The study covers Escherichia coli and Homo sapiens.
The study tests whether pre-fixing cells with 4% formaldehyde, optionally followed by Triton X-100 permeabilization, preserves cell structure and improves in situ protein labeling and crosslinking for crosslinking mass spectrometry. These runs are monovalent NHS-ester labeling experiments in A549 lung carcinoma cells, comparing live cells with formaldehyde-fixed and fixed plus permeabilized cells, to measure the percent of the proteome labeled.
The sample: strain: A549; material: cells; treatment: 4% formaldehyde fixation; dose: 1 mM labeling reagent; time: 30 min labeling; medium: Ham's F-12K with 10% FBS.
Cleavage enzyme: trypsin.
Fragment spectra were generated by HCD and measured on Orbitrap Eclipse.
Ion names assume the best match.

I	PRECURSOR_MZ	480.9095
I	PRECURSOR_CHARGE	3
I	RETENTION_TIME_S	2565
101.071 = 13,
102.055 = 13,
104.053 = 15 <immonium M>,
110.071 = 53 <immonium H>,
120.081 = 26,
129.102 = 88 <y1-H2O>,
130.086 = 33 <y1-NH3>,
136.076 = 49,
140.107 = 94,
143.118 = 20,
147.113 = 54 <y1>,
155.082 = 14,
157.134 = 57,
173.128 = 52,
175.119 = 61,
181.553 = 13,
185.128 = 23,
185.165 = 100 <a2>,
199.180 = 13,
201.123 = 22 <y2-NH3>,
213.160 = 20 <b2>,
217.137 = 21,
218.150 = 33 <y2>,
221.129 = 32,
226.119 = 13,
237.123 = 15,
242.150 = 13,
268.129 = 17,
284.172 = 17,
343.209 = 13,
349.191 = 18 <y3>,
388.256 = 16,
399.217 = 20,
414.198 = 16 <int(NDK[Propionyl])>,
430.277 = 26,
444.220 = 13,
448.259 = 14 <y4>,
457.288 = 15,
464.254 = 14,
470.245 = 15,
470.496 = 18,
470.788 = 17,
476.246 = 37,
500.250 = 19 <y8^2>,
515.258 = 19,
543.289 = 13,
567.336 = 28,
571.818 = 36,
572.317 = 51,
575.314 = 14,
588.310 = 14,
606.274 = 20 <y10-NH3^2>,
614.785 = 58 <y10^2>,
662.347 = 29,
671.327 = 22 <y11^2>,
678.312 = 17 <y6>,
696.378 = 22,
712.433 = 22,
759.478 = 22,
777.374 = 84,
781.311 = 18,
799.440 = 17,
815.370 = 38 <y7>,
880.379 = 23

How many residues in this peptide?
Residues: 12.

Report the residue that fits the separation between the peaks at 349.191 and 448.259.
The gap equals 99.068 and corresponds to valine (V), which has a residue mass of 99.068.

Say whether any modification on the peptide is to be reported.
Yes, specifically propionylation on K5.

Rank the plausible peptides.
#1 VINDK[Propionyl]HDDVMAK (confidence 90%)

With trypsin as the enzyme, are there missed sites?
None.

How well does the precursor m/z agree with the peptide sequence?
The mass error is -0.8 ppm, as the calculated m/z is 480.9099.

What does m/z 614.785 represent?
m/z 614.785 is y10^2: the last 10 residues (NDKHDDVMAK), charge 2+.

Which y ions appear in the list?
y1, y2, y3, y4, y6, y7, y8, y10 and y11.